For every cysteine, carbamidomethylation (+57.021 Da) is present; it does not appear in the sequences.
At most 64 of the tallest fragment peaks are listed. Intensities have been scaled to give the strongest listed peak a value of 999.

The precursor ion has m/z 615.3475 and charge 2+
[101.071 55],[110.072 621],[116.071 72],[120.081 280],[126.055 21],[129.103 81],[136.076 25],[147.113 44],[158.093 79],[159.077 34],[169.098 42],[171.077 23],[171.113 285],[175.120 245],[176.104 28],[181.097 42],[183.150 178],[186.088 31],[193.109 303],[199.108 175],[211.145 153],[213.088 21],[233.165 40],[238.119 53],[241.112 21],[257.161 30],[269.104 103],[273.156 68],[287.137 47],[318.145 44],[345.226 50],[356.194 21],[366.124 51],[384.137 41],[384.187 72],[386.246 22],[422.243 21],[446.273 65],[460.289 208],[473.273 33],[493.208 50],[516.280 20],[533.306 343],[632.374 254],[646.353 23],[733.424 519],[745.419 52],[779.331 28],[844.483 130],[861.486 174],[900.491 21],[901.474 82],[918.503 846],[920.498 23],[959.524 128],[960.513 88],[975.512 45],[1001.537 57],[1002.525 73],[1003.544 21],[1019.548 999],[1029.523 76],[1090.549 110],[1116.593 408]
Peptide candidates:
* LPTGQTVSTGIR, probability 99%
Mods: none; Calculated mass: 1228.6776 Da; Mass error: +2.4 ppm; Order not fixed by the main ion series: L1-P2, G10-I11
Peaks accounted for: 101.071 Q immonium, 158.093 y1-NH3+, 159.077 internal-TG, 171.113 internal-GI, 175.120 y1+, 181.097 internal-PT-H2O, 183.150 a2+, 186.088 internal-GQ, 199.108 internal-PT, 211.145 b2+, 287.137 internal-TGQ, 345.226 y3+, 384.187 internal-PTGQ, 422.243 y8-H2O++, 446.273 y4+, 516.280 y5-NH3+, 533.306 y5+, 632.374 y6+, 733.424 y7+, 861.486 y8+, 900.491 y9-H2O+, 901.474 y9-NH3+, 918.503 y9+, 1001.537 y10-H2O+, 1002.525 y10-NH3+, 1019.548 y10+
Looks chimeric with: HMDVVADSVVR, charge 2, m/z 614.31; its peaks: 384.137 b3+, 460.289 y4+, 646.353 y6+, 745.419 y7+, 959.524 y9+

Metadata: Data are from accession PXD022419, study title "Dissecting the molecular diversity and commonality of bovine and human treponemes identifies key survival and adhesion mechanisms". Conditions of this sample: material: cell pellet. The protein sample was treated with trypsin for digestion. The spectra were recorded on Q Exactive.